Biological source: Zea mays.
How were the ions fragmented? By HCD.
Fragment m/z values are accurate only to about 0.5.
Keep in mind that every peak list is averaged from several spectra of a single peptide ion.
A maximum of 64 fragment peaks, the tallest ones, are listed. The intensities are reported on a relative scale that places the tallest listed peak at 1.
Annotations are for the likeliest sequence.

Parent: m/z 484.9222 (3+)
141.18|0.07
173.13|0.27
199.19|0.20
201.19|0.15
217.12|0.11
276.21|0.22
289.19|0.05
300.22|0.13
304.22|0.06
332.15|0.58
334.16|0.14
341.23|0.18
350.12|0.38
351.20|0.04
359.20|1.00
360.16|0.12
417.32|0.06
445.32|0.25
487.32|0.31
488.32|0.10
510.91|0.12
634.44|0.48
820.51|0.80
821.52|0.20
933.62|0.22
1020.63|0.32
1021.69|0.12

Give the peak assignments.
359.20: y3, 487.32: y4, 634.44: y5, 820.51: y6, 933.62: y7, 1020.63: y8, 510.91: y8++, 217.12: b4++, 341.23: y3-H2O or y8+++, 360.16: y3 iso1, 488.32: y4 iso1, 821.52: y6 iso1, 1021.69: y8 iso1

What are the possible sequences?
GIDFSLWFKPDK
How sure: 0.99